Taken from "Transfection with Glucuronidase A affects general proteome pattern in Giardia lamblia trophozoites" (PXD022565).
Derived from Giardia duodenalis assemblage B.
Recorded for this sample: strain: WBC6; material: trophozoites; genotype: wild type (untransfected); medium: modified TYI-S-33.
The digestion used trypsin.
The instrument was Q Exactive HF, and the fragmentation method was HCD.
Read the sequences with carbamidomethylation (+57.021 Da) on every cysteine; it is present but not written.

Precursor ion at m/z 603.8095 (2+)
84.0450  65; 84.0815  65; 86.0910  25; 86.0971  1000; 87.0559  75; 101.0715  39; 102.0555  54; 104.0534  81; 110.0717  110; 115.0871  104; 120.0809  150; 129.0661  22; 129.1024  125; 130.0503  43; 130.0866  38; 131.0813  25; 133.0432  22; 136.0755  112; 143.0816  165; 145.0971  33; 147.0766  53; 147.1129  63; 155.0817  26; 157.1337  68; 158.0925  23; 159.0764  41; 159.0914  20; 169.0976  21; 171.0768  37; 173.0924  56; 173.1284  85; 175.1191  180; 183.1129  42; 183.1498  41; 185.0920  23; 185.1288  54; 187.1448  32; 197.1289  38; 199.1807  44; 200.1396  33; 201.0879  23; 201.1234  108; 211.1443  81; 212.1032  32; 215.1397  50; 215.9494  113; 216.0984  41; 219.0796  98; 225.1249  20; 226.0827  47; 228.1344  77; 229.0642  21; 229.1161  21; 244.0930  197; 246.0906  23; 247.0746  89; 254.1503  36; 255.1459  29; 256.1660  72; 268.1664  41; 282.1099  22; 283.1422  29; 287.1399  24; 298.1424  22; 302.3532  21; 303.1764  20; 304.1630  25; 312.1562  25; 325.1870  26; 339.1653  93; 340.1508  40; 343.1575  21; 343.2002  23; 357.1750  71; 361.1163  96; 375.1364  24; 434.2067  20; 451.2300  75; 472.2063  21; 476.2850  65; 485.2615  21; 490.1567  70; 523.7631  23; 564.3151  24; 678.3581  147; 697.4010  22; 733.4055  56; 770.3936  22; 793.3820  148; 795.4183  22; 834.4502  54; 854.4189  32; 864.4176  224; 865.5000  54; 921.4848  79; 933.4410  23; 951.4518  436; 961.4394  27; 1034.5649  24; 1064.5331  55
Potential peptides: {"AALSADNLFER": "99%"}
Molecular formula: C52H83N15O18; Intensity explained: 53%; Bonds covered: 9 of 10; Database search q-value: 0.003; Peptide ends: one end was not made by the enzyme
Assigned peaks: imm(E-H2O) 84.0450, imm(L/I) 86.0971, imm(N) 87.0559, imm(E) 102.0555, a2 115.0871, imm(F) 120.0809, int. SA-CO 131.0813, b2 143.0816, int. AL-CO 157.1337, y1-NH3 158.0925, int. SA 159.0764, int. LS-CO 173.1284, y1 175.1191, int. LS-H2O 183.1129, int. AL 185.1288, int. NL-CO 200.1396, int. LS 201.1234, int. NL 228.1344, b3 256.1660, y2 304.1630, b4-H2O 325.1870, b4 343.2002, y3-NH3 434.2067, y3 451.2300, y9-H2O²⁺ 523.7631, y4 564.3151, y5 678.3581, y6 793.3820, y7 864.4176, y8-H2O 933.4410, y8 951.4518, y9 1064.5331